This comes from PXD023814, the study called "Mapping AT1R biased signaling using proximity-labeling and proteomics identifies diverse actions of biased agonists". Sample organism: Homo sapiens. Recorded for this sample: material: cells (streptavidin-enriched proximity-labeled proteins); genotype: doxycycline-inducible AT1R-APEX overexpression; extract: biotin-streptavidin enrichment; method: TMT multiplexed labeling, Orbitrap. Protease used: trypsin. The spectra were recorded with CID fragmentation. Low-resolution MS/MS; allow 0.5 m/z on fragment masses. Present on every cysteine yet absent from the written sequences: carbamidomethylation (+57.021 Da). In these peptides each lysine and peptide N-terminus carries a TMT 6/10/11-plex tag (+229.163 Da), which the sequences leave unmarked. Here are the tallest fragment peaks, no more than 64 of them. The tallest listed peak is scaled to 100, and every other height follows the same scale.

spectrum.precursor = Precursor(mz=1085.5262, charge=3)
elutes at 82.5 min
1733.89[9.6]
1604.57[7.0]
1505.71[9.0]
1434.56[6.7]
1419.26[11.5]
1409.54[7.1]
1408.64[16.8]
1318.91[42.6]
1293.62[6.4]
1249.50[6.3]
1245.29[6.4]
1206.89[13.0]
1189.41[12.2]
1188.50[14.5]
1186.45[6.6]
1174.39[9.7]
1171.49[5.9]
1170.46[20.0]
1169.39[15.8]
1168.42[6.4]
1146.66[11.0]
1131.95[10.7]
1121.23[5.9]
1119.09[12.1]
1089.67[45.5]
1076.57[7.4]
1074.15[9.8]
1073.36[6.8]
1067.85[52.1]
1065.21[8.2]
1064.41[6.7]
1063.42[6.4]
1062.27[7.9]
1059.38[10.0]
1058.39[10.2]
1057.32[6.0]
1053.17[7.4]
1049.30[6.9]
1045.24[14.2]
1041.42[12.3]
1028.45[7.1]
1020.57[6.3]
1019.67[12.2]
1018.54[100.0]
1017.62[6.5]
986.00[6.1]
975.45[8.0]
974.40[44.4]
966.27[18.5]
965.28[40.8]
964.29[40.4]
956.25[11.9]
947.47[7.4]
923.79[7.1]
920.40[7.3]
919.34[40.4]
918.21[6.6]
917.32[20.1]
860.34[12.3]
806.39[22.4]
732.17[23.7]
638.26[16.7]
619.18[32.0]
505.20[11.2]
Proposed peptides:
* YMNPAIVAPDGFDIIDM(+15.99)TAGGQINSDQR [0.99]
PTMs: oxidation on M17; Calculated monoisotopic mass: 3253.5587 Da; Explained intensity: 60%; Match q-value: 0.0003; Protein's organism: Homo sapiens; Measured neutral mass: 3253.557 Da
Fragment annotation: 505.20 = y4 | 619.18 = y5 | 638.26 = b3 | 732.17 = y6 | 806.39 = b5 | 860.34 = y7 | 917.32 = y8 | 918.21 = y8+i | 919.34 = b6 | 920.40 = b6+i | 923.79 = b15²⁺ | 956.25 = y9-H2O | 974.40 = y9 | 975.45 = y9+i | 1018.54 = b7 | 1019.67 = b7+i | 1028.45 = y10-NH3 | 1045.24 = y10 | 1089.67 = b8 | 1119.09 = y21²⁺ | 1131.95 = b19-H2O²⁺ | 1146.66 = y11 | 1169.39 = b20²⁺ or b9-NH3 | 1186.45 = b9 | 1293.62 = y12 | 1318.91 = b23²⁺ | 1408.64 = y13 | 1409.54 = y13+i | 1419.26 = b25²⁺ | 1505.71 = b12 | 1733.89 = b14